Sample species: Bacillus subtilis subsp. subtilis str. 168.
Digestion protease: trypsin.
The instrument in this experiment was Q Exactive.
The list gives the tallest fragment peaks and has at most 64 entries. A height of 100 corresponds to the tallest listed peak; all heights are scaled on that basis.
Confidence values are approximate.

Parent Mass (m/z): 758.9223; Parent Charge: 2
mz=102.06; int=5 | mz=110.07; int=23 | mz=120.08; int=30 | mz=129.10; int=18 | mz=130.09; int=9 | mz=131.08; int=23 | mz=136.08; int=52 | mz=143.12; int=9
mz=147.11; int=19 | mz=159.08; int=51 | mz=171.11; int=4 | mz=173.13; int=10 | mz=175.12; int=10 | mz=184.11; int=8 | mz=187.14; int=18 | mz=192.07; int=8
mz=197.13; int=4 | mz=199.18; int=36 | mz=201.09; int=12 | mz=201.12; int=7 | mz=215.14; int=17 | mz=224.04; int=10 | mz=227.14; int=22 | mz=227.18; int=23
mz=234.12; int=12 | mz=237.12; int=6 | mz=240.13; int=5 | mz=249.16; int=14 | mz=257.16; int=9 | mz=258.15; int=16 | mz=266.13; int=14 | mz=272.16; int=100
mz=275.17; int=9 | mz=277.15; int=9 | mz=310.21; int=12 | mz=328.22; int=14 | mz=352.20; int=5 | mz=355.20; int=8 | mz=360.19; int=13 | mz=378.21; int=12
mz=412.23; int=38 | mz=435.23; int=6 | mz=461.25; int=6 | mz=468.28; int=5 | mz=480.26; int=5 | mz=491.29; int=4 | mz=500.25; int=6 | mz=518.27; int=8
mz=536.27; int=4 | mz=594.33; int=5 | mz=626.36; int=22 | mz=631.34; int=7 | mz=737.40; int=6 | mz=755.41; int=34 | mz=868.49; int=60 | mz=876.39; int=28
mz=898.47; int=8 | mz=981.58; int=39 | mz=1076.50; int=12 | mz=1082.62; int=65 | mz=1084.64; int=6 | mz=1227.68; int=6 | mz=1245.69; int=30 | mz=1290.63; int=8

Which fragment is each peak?
y1 +K = 147.11, y2 +Q = 275.17, y3 +H = 412.23, y5 +TL = 626.36, y6 +E = 755.41, y6^2 = 378.21, y7 +L = 868.49, y8 +L = 981.58, y8^2 = 491.29, y9 +T = 1082.62, y10 +Y = 1245.69, b2 +SA = 159.08, b3 +L = 272.16, b4 +Y = 435.23, b5 +T = 536.27, y1-H2O = 129.10, y1-NH3 = 130.09, y2-H2O = 257.16, y2-NH3 = 258.15, y6-H2O = 737.40, y10-H2O = 1227.68, b5-H2O = 518.27, b6-H2O = 631.34, a2 = 131.08, int(TL-CO) = 187.14, int(TL-H2O) = 197.13, int(LL-CO) = 199.18, int(TL) = 215.14, int(LL) = 227.18, int(LY-CO) = 249.16, int(HQ) = 266.13, int(LY) = 277.15, int(TLL-H2O) = 310.21, int(TLL) = 328.22, int(TLH) = 352.20, int(TLHQ) = 480.26, imm. E = 102.06, imm. H = 110.07, imm. Y = 136.08

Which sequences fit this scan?
SALYTLLETLHQK
Confidence: 99%